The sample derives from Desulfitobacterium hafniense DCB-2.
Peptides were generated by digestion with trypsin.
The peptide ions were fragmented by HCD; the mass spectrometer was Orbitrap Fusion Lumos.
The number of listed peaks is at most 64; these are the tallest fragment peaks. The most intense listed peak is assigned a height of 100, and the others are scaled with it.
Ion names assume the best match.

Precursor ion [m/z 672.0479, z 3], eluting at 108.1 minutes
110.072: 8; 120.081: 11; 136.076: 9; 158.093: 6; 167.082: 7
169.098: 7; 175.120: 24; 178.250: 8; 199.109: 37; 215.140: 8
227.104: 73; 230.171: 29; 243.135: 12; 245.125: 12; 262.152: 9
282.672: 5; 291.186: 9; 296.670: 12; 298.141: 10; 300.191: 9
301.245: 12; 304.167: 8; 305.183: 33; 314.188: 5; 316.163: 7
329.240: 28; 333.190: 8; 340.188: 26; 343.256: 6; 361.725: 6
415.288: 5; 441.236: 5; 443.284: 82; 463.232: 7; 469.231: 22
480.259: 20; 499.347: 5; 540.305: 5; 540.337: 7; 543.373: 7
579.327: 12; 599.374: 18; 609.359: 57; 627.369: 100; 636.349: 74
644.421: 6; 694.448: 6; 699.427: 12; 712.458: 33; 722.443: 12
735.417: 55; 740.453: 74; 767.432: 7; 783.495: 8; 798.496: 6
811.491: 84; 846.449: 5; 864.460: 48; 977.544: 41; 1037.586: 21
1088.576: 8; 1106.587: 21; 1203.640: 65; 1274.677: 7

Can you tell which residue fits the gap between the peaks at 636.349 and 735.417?
The step is 99.068; valine (V) has residue mass 99.068 and matches it.

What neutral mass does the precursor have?
The calculation (m/z − 1.00728) × 3 returns 2013.122 Da.

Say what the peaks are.
ion	m/z
y1	175.12
y2	262.15
y3	333.19
y4	480.26
y5	579.33
y6	636.35
y7	735.42
y8	864.46
y9	977.54
y10	1106.59
y11	1203.64
y12	1274.68
b1	329.24
b2	443.28
b3	540.34
b4	627.37
b5	740.45
b6	811.49
b8	1037.59
y1-NH3	158.09
y2-NH3	245.13
y3-NH3	316.16
y4-NH3	463.23
y8-H2O	846.45
y10-H2O	1088.58
b4-H2O	609.36
b5-H2O	722.44
a1	301.25
a2	415.29
a4	599.37
a5	712.46
a6	783.50
internal AP	169.10
internal PE-CO	199.11
internal EL-CO	215.14
internal PE	227.10
internal EL	243.14
internal APE	298.14
internal GVF	304.17
internal PEL	340.19
internal PELE	469.23
Imm-F	120.08
intact tag	230.17

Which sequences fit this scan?
[TMT6plex]-VNPSIAPELEVGVFASR
Probability: 99%
Other contenders: nothing close